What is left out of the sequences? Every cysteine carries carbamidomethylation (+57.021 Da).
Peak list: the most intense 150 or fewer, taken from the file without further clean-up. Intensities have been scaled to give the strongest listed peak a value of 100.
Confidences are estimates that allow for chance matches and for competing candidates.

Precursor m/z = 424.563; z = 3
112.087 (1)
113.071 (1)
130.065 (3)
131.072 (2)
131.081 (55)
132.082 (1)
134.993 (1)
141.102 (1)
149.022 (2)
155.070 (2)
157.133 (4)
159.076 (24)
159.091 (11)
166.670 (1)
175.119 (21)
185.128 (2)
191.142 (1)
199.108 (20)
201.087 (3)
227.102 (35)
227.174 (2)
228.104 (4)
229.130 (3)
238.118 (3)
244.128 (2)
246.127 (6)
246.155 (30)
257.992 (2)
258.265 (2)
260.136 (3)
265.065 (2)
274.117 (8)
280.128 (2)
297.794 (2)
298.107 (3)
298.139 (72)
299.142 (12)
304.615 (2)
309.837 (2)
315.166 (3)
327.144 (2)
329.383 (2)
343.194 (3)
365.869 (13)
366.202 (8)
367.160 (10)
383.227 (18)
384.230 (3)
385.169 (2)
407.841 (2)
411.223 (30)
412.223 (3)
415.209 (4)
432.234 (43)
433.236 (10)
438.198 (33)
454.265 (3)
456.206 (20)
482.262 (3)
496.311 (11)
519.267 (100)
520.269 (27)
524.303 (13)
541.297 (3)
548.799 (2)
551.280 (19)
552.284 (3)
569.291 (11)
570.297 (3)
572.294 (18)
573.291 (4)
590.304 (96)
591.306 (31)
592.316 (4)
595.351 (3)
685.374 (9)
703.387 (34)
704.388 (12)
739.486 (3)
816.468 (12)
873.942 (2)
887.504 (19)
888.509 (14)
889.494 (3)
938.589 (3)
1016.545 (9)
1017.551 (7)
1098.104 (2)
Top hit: SAPEALLASWAR
ID confidence: very strong
Other possibilities: n/a
Backbone bonds with an ion: 10 of 11; From protein: Developmental pluripotency-associated protein 4 (DPPA4, Q7L190); Neutral mass: 1270.667 Da; Order not shown by the fragments: S1-A2
Fragment ions: 112.087 immonium R-NH3; 131.081 a2; 157.133 int AL-CO; 159.076 b2; 159.091 immonium W; 175.119 y1; 185.128 int AL; 199.108 int PE-CO; 201.087 int EA; 227.102 int PE; 227.174 int LL; 228.104 int PE isotope; 229.130 y2-NH3; 238.118 b3-H2O; 246.155 y2; 260.136 y4++; 274.117 int SW; 280.128 int APE-H2O; 298.139 int APE; 299.142 int APE isotope; 343.194 y6-H2O++; 367.160 b4-H2O; 385.169 b4; 411.223 int PEAL; 412.223 int PEAL isotope; 415.209 y3-NH3; 432.234 y3; 433.236 y3 isotope; 438.198 b5-H2O; 456.206 b5; 519.267 y4; 520.269 y4 isotope; 524.303 int PEALL; 541.297 a6; 551.280 b6-H2O; 552.284 b6-H2O isotope; 569.291 b6; 570.297 b6 isotope; 572.294 y5-H2O; 590.304 y5; 591.306 y5 isotope; 685.374 y6-H2O; 703.387 y6; 704.388 y6 isotope; 816.468 y7; 887.504 y8; 888.509 y8 isotope; 1016.545 y9; 1017.551 y9 isotope

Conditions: The sample comes from Homo sapiens. MS2 fragmentation method: HCD.